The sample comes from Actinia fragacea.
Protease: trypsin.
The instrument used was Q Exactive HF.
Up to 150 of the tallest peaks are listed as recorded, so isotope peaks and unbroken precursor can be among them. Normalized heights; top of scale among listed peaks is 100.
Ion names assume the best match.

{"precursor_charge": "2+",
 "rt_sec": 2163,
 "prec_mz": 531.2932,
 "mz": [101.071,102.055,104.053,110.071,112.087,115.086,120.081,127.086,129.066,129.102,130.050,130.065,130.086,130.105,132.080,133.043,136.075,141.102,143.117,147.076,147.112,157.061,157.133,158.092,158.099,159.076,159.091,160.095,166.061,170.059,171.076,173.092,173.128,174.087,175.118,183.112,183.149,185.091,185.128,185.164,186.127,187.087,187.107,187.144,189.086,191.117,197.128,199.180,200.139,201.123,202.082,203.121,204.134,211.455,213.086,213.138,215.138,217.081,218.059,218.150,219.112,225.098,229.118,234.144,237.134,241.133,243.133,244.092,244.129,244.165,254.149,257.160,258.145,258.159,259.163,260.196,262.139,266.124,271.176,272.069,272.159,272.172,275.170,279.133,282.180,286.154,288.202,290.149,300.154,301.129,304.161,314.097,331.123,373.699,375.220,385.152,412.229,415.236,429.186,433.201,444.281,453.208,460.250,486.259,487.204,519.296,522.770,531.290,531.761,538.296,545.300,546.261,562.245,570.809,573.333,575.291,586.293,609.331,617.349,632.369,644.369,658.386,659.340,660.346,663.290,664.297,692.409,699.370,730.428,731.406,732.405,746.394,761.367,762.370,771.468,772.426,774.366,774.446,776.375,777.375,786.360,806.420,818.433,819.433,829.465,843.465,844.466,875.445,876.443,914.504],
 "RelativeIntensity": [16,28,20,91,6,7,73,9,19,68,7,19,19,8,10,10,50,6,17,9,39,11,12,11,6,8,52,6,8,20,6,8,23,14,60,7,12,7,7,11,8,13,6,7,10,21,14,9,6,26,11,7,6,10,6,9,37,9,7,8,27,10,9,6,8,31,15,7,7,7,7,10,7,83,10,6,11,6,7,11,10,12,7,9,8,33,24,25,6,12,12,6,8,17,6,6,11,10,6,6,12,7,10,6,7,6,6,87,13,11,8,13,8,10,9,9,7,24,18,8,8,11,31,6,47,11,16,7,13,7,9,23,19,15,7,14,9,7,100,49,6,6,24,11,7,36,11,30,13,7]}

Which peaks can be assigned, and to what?
101.071 is imm Q, 102.055 is imm E, 112.087 is imm R-NH3, 120.081 is imm F, 158.092 is y1-NH3, 175.118 is y1, 191.117 is a2, 219.112 is b2, 290.149 is b3, 522.770 is parent-NH3^2, 531.290 is parent^2, 546.261 is y4, 659.340 is y5, 660.346 is y5+i, 772.426 is y6, 843.465 is y7, 844.466 is y7+i, 914.504 is y8

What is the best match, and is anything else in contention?
FAAILENQR
Est. probability: 99%
Another precursor seems to contribute: WVITEEER (2+, m/z 531.27): 286.154 is b2, 304.161 is y2, 433.201 is y3, 562.245 is y4, 663.290 is y5, 776.375 is y6, 875.445 is y7